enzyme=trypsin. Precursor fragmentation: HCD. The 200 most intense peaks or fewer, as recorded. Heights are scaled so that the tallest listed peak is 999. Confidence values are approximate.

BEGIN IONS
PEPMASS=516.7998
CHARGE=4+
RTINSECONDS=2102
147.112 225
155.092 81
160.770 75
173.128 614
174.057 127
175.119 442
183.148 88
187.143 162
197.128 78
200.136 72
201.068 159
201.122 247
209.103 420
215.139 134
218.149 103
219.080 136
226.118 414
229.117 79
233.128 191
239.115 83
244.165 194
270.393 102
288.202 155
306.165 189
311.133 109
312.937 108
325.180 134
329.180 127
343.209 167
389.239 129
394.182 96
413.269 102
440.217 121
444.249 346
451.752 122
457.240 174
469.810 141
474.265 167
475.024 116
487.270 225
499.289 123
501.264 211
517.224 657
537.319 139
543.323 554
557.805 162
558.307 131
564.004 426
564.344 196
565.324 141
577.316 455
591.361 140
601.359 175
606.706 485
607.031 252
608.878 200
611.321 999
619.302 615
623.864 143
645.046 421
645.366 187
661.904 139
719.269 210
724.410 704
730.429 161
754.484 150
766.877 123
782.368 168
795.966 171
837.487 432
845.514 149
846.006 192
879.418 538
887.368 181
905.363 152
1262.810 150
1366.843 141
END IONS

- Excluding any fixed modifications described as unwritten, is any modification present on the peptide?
  No, none to report.

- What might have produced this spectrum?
  MDKVERLKQVLLHQQAK (secure, 99%)

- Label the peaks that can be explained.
  147.11: y1
218.15: y2
474.27: y4
611.32: y5
306.17: y5++
724.41: y6
837.49: y7
845.51: y14++
564.00: y14+++
606.71: y15+++
645.05: y16+++
795.97: b13++
201.12: y2-NH3
329.18: y3-NH3
457.24: y4-NH3
219.08: a2
394.18: internal-HQQ

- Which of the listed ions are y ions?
  y1, y2, y4, y5, y6, y7, y14, y15 and y16.

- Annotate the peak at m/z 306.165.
  The ion at m/z 306.165 is y5++, corresponding to the last 5 residues (HQQAK), charge 2+.